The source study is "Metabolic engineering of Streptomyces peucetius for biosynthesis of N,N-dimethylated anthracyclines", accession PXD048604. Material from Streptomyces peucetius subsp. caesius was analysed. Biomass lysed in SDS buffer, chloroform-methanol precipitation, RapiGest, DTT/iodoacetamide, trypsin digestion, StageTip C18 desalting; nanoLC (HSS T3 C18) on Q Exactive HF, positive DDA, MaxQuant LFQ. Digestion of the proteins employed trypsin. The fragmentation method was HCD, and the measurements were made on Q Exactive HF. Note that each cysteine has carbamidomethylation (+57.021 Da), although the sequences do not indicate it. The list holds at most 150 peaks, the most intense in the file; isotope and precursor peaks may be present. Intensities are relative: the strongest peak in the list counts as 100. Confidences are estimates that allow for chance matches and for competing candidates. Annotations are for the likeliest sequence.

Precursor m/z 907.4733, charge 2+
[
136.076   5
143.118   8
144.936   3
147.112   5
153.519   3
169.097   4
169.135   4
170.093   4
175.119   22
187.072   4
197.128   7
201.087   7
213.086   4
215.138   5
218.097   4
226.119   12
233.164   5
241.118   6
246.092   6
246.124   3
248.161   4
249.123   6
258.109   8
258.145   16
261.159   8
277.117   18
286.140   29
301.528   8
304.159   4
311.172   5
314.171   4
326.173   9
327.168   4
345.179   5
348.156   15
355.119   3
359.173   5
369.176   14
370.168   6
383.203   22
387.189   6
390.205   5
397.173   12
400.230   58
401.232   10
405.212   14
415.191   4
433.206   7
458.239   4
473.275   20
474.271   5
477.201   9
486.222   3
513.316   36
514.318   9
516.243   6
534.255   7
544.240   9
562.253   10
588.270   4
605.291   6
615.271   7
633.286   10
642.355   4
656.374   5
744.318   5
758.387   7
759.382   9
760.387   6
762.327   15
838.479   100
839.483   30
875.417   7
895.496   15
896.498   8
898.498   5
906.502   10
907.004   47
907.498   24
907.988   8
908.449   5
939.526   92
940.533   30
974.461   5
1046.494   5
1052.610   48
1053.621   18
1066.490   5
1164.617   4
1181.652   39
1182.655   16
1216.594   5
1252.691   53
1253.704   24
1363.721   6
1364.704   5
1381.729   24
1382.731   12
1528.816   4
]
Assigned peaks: 175.119 = y1 +R, 400.230 = y3 +PQ, 513.316 = y4 +I, 642.355 = y5 +E, 838.479 = y7 +PV, 939.526 = y8 +T, 1052.610 = y9 +I, 1181.652 = y10 +E, 1252.691 = y11 +A, 1381.729 = y12 +E, 1528.816 = y13 +F, 286.140 = b3 +N[+0.9840]GL, 433.206 = b4 +F, 562.253 = b5 +E, 633.286 = b6 +A, 762.327 = b7 +E, 875.417 = b8 +I, 383.203 = y3-NH3, 1164.617 = y10-NH3, 1363.721 = y12-H2O, 1364.704 = y12-NH3, 415.191 = b4-H2O, 544.240 = b5-H2O, 615.271 = b6-H2O, 744.318 = b7-H2O, 258.145 = a3, 405.212 = a4, 534.255 = a5, 605.291 = a6, 169.135 = internal PV-CO, 197.128 = internal PV, 201.087 = internal EA, 215.138 = internal IT, 226.119 = internal PQ, 233.164 = internal LF-CO, 249.123 = internal FE-CO, 261.159 = internal LF, 277.117 = internal FE, 314.171 = internal AEI, 326.173 = internal PVE, 348.156 = internal FEA, 390.205 = internal LFE, 477.201 = internal FEAE, 401.232 = y3 iso1, 514.318 = y4 iso1, 839.483 = y7 iso1, 940.533 = y8 iso1, 1053.621 = y9 iso1, 1182.655 = y10 iso1, 1253.704 = y11 iso1, 1382.731 = y12 iso1
Candidate: N[+0.9840]GLFEAEITPVEIPQR - 70% / N[+0.9840]GIFEAEITPVEIPQR - 30%
Leucine and isoleucine cannot be told apart here.
Neutral mass: 1812.932 Da